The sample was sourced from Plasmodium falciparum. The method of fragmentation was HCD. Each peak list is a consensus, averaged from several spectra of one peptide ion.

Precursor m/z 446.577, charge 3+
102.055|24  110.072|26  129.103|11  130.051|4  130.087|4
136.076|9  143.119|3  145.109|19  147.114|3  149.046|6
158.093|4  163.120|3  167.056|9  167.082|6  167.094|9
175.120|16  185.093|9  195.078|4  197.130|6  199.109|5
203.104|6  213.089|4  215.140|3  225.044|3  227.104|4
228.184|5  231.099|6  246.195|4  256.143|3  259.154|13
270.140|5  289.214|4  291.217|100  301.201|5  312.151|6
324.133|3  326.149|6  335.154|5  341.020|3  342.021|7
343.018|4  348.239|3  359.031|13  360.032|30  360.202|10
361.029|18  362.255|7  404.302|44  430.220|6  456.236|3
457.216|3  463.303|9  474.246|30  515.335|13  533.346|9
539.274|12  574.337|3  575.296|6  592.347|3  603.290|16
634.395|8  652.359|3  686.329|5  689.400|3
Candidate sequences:
* [iTRAQ4plex]-NTNETTEIK[iTRAQ4plex], confident
PTMs: an iTRAQ 4-plex tag on the N-terminus and an iTRAQ 4-plex tag on K9 | Monoisotopic mass: 1336.7078 Da | Matched intensity: 52% | Stretches of unproven order: none
Matched peaks: y1 at 291.22, y2 at 404.30, y3 at 533.35, y4 at 634.40, b1 at 259.15, b2 at 360.20, b3 at 474.25, b4 at 603.29, y3-H2O at 515.34, b3-H2O at 456.24, b3-NH3 at 457.22, b5-H2O at 686.33, a4 at 575.30, internal TT-H2O at 185.09, internal TT at 203.10, internal ET-H2O at 213.09, internal ET at 231.10, imm. E at 102.06, intact tag at 145.11